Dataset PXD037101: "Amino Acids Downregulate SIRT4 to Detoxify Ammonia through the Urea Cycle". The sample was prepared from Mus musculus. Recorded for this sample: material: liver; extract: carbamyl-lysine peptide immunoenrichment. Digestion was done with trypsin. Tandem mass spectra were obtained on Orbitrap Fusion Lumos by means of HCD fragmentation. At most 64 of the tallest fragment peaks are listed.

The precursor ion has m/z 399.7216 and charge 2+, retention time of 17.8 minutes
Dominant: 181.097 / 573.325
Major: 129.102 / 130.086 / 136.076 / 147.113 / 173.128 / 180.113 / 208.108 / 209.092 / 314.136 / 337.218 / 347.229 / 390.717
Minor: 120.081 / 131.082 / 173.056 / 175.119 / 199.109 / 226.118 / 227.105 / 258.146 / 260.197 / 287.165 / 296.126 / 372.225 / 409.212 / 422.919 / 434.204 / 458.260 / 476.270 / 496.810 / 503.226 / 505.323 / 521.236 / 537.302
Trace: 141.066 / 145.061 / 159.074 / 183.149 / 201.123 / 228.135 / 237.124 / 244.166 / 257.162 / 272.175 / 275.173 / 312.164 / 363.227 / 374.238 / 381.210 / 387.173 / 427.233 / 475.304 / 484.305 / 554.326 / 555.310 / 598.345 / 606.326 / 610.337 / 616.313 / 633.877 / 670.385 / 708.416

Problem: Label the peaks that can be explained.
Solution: 147.113 y1+, 260.197 y2+, 347.229 y3+, 476.270 y4+, 573.325 y5+, 287.165 y5++, 226.118 b2+, 129.102 y1-H2O+, 130.086 y1-NH3+, 458.260 y4-H2O+, 555.310 y5-H2O+, 208.108 b2-H2O+, 209.092 b2-NH3+, 434.204 b4-H2O+, 521.236 b5-H2O+, 390.717 parent-H2O++, 173.128 int(SL-CO), 199.109 int(PE-CO), 201.123 int(SL), 227.105 int(PE), 296.126 int(PES-H2O), 314.136 int(PES)

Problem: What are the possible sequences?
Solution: QPPESLK
How sure: 99%